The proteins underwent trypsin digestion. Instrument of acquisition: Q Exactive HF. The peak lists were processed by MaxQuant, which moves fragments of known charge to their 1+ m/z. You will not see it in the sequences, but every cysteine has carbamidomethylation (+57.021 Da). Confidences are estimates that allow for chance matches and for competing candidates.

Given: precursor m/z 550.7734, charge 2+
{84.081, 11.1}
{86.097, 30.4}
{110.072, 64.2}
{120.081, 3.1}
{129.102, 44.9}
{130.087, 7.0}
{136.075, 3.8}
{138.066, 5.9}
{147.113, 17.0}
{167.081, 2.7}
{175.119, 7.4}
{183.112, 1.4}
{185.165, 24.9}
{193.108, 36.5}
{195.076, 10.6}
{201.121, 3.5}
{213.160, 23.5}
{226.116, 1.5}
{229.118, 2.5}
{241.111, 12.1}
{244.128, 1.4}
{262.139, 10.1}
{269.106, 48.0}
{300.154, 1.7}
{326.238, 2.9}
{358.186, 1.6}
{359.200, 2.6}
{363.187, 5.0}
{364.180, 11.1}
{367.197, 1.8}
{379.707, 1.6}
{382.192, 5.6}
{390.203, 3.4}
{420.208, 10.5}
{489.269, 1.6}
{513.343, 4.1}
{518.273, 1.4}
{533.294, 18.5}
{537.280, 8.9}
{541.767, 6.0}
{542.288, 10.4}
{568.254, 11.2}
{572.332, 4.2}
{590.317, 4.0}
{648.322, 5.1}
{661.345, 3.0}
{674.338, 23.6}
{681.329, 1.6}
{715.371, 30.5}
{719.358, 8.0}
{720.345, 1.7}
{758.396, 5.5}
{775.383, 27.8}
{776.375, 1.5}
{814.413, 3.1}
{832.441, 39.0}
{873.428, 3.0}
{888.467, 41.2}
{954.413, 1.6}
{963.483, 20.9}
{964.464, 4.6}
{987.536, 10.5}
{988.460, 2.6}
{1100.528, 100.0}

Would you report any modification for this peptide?
Negative.

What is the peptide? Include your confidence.
HMLADLGTDK, 0.99

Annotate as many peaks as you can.
- immonium H, 110.072
- b2, 269.106
- y1-H2O, 129.102
- y8, 832.441
- immonium L/I, 86.097
- y9, 963.483
- y5, 533.294
- y1, 147.113
- a2, 241.111
- b5, 568.254
- immonium K-NH3, 84.081
- b3-H2O, 364.180
- y4, 420.208
- y2, 262.139
- y7, 719.358
- y1-NH3, 130.087
- p-H2O++, 541.767
- b3, 382.192
- y6, 648.322
- y3, 363.187
- int DL, 229.118
- int LAD, 300.154
- b7-H2O, 720.345
- y2-H2O, 244.128